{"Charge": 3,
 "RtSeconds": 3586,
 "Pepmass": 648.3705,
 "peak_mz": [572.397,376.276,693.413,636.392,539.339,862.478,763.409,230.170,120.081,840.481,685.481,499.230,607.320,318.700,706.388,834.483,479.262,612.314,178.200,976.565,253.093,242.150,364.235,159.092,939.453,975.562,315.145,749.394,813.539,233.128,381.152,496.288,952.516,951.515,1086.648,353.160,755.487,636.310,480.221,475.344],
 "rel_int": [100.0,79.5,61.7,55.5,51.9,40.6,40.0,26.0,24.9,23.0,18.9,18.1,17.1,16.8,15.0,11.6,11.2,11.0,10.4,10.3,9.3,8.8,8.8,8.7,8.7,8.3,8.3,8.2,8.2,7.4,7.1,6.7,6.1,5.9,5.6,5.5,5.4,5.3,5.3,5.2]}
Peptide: LLHDQVGVIQFGPYK(tmt)
Confidence: 0.99
Formula: C89[13C]4H144N21[15N]O23
Error: +0.9 ppm
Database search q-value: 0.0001
Protein: Coatomer subunit alpha (Copa, Q8CIE6)
Protein positions: 942-956
Species: Mus musculus
Observed mass: 1942.090 Da
Residues whose order the peaks leave open: L1-H3
Fragment assignments:
  376.276 y1+
  693.413 y4+
  636.392 y3+
  539.339 y2+
  862.478 b8+
  763.409 b7+
  230.170 cleaved tag
  120.081 imm(F)
  840.481 y5+
  607.320 b5+
  318.700 y3++
  706.388 b6+
  834.483 a8+
  479.262 b4+
  253.093 int. HD
  242.150 int. IQ
  364.235 b3+
  975.562 b9+
  381.152 int. HDQ
  952.516 y6-NH3+ 13C
  951.515 y6-NH3+
  480.221 int. HDQV

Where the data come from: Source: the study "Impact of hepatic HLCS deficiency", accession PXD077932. The sample was prepared from Mus musculus. Experimental condition: run type: fraction series; material: liver; genotype: Hlcs floxed; time: 24 h fasted; tmt mix: eGFP-injected control and iCre-injected Hlcs liver knockout; fraction: 7. Cleavage enzyme: trypsin. The spectra come from Orbitrap Fusion Lumos, and fragmentation was by HCD.